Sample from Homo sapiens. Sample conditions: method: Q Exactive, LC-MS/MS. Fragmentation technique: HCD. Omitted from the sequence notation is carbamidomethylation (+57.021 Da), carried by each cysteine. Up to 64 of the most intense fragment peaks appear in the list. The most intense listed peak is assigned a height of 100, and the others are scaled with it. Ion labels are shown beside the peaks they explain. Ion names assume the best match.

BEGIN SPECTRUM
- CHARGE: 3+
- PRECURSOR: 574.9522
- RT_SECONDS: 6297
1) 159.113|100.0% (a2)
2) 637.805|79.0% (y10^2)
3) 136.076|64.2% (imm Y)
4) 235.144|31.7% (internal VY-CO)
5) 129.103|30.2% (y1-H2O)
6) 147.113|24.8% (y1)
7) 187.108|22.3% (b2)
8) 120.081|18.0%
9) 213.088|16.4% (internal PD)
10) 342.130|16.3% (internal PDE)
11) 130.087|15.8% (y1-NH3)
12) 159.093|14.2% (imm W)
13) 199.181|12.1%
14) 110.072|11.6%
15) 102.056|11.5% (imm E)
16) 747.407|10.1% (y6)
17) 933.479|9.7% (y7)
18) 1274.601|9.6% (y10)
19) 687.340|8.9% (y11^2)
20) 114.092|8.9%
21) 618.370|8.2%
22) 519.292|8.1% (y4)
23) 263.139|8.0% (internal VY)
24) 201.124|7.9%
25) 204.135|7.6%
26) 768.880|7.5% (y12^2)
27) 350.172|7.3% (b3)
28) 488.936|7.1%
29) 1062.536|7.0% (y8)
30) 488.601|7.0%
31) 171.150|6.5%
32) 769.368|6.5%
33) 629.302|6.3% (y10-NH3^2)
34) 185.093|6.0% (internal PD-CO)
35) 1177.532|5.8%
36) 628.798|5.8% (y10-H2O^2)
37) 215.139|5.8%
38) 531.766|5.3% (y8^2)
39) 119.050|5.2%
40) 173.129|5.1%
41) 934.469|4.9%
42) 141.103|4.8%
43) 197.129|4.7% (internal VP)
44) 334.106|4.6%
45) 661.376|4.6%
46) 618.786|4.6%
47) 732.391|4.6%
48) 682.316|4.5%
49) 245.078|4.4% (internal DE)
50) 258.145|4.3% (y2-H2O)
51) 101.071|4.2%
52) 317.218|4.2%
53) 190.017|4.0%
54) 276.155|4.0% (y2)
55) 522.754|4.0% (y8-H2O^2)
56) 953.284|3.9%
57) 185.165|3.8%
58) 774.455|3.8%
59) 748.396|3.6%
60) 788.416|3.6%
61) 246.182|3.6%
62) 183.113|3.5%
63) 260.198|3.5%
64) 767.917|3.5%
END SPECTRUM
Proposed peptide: SVYVPDEWEVSREK (prob. 0.99)
Modifications: none
Mass error: +5.0 ppm
Share of listed intensity explained: 73%
Backbone bonds with an ion: 9 of 13
Organism: Homo sapiens
Precursor neutral mass: 1721.835 Da
Order taken from the database: S1-V2, P5-D6, E9-V10, S11-R12